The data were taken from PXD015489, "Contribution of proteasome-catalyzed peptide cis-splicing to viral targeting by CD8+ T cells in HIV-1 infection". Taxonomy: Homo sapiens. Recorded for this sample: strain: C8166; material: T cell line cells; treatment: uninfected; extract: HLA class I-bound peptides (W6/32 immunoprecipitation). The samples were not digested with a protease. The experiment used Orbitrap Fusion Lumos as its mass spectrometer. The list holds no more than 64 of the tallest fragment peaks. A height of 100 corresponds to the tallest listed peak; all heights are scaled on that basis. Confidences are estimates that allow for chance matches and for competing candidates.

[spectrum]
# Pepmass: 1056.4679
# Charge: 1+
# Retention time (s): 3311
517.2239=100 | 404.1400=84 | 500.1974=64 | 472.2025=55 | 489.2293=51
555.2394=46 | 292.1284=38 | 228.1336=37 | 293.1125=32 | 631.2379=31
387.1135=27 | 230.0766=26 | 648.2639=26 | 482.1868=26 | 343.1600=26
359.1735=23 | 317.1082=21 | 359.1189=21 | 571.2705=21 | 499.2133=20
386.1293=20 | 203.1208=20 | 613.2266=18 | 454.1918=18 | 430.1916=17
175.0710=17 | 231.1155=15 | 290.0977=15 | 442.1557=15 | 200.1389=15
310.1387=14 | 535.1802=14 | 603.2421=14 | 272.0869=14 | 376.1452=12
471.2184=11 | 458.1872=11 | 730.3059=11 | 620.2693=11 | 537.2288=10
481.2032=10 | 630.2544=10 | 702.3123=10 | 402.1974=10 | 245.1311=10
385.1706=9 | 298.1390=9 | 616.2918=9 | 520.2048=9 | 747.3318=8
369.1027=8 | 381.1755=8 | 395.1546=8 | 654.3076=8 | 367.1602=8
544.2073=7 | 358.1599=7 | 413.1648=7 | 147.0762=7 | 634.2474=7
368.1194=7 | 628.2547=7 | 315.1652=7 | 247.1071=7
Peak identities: 310.1387 [y2 +QY], 175.0710 [b2 +SS], 290.0977 [b3 +D], 404.1400 [b4 +N], 517.2239 [b5 +I], 648.2639 [b6 +M], 747.3318 [b7 +V], 292.1284 [y2-H2O], 386.1293 [b4-H2O], 387.1135 [b4-NH3], 499.2133 [b5-H2O], 500.1974 [b5-NH3], 630.2544 [b6-H2O], 631.2379 [b6-NH3], 730.3059 [b7-NH3], 147.0762 [a2], 376.1452 [a4], 489.2293 [a5], 620.2693 [a6], 317.1082 [internal-SDN], 343.1600 [internal-DNI], 359.1735 [internal-NIM], 430.1916 [internal-SDNI]
Best candidate: SSDNIMVQY, probability 99%
PTMs: none; Elemental formula: C44H69N11O17S; Backbone bonds with an ion: 6 of 8; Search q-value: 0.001; Neutral mass: 1055.461 Da; Order not fixed by the main ion series: Q8-Y9